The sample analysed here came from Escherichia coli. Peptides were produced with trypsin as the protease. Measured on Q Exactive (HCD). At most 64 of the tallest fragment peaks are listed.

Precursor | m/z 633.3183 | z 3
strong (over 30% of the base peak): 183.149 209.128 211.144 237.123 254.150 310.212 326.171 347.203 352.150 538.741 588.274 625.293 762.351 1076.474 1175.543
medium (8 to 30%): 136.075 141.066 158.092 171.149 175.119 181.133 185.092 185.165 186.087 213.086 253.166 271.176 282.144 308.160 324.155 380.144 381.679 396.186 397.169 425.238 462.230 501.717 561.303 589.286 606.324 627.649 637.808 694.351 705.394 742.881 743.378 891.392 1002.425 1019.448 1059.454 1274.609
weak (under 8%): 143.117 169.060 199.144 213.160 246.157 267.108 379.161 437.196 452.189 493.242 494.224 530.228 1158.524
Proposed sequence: [Carbamidomethyl]-QLDPLVVGQEHYDTAR
Certainty: long shot, 30%
Alternative assignments: -
Neutral mass: 1896.933 Da
Fragment assignments: y1 (175.119); y2 (246.157); y3 (347.203); y4 (462.230); y5 (625.293); y6 (762.351); y6 2+ (381.679); y7 (891.392); y8 (1019.448); y9 (1076.474); y9 2+ (538.741); y10 (1175.543); y10 2+ (588.274); y11 (1274.609); y11 2+ (637.808); y12 2+ (694.351); y13 2+ (742.881); b1 (186.087); y7-H2O 2+ (437.196); y8-NH3 (1002.425); y8-NH3 2+ (501.717); y9-NH3 (1059.454); y9-NH3 2+ (530.228); y10-NH3 (1158.524); b2-NH3 (282.144); b3-H2O (396.186); b3-NH3 (397.169); b4-H2O (493.242); b4-NH3 (494.224); b5-H2O (606.324); b6-H2O (705.394); a1 (158.092); a2 (271.176); internal VV-CO (171.149); internal PL-CO (183.149); internal DP-CO (185.092); internal LV-CO (185.165); internal VV (199.144); internal PL (211.144); internal DP (213.086); internal LV (213.160); internal EH (267.108); internal PLV (310.212); internal LDP (326.171); internal YDT (380.144); internal DPLV (425.238); internal GQEH (452.189); immonium Y (136.075); y13 2+ isotope (743.378)